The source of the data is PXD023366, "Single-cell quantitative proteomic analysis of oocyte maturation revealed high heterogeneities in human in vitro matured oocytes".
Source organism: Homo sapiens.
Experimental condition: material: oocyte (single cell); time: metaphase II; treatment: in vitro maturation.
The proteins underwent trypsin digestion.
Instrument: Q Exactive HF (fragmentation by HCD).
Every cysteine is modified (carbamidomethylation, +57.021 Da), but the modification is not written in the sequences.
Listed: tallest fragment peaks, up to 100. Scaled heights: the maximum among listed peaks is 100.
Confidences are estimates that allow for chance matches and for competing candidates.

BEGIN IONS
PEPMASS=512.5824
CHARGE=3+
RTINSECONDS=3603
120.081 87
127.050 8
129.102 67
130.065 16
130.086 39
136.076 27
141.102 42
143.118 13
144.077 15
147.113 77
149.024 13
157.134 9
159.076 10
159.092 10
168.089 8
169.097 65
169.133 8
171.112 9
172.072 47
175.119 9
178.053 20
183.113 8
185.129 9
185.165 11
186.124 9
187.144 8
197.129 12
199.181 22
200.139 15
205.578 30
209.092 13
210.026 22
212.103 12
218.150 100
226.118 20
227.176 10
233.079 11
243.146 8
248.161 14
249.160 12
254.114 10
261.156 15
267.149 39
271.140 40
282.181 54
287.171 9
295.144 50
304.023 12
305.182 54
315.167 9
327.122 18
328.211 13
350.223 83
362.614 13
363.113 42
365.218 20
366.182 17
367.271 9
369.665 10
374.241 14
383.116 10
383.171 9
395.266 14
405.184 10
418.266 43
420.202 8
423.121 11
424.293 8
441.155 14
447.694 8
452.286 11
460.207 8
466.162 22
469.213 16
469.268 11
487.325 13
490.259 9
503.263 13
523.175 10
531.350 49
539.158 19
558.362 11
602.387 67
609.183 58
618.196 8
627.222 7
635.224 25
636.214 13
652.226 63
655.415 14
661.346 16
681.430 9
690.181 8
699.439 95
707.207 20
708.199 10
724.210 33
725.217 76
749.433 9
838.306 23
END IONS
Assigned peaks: 147.11 = y1, 248.16 = y2, 305.18 = y3, 418.27 = y4, 531.35 = y5, 602.39 = y6, 699.44 = y7, 350.22 = y7++, 172.07 = b2, 271.14 = b3, 609.18 = b6, 724.21 = b7, 129.10 = y1-H2O, 130.09 = y1-NH3, 287.17 = y3-H2O, 681.43 = y7-H2O, 254.11 = b3-NH3, 144.08 = a2, 243.15 = a3, 282.18 = internal IPA, 395.27 = internal IPAL, 452.29 = internal PALLG
Best match: NGVVDADIPALLGTK and an iron(III) ion in place of three protons (+52.911 Da), position not fixed by the fragments
Assignment confidence: good, 90%
Source protein: NACHT, LRR and PYD domains-containing protein 4 (NLRP4, Q96MN2); Measured neutral mass: 1534.725 Da